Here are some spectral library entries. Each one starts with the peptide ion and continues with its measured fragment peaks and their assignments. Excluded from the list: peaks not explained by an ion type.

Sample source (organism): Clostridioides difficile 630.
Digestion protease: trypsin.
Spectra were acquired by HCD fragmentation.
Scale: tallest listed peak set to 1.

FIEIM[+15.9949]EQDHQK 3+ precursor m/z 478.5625
102.055|0.049 "immonium E"
120.081|1.000 "immonium F"
129.102|0.055 "y1-H2O"
130.086|0.056 "y1-NH3"
147.113|0.150 "y1"
233.164|0.360 "a2"
258.144|0.068 "y2-NH3"
412.231|0.047 "y3"
527.257|0.055 "y4"
766.348|0.047 "y6-H2O"
784.353|0.068 "y6"
867.394|0.051 "y7-CH4SO"
931.379|0.065 "y7"
Posterior probability: 99%

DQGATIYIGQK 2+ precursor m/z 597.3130
129.102|0.619 "y1-H2O"
147.112|0.394 "y1"
227.066|0.408 "b2-NH3"
244.093|0.697 "b2"
284.085|0.203 "b3-NH3"
301.114|0.517 "b3"
332.192|0.709 "y3"
445.275|0.646 "y4"
608.335|0.627 "y5"
721.423|0.184 "y6"
822.473|0.511 "y7"
893.519|0.420 "y8"
950.533|1.000 "y9"
Posterior probability: 99%

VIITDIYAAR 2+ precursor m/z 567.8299
136.075|0.229 "immonium Y"
175.119|0.080 "y1"
185.164|1.000 "a2"
213.160|0.403 "b2"
227.175|0.067 "internal-II"
480.253|0.266 "y4"
593.341|0.529 "y5"
708.369|0.382 "y6"
809.414|0.924 "y7"
922.503|0.915 "y8"
Posterior probability: 99%

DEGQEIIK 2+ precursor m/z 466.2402
102.055|0.105 "immonium E"
129.103|0.217 "y1-H2O"
130.086|0.108 "y1-NH3"
147.113|0.344 "y1"
217.082|1.000 "a2"
245.077|0.264 "b2"
260.196|0.243 "y2"
315.128|0.336 "internal-EGQ"
373.279|0.074 "y3"
428.214|0.105 "internal-GQEI"
630.383|0.066 "y5"
687.404|0.737 "y6"
Posterior probability: 98%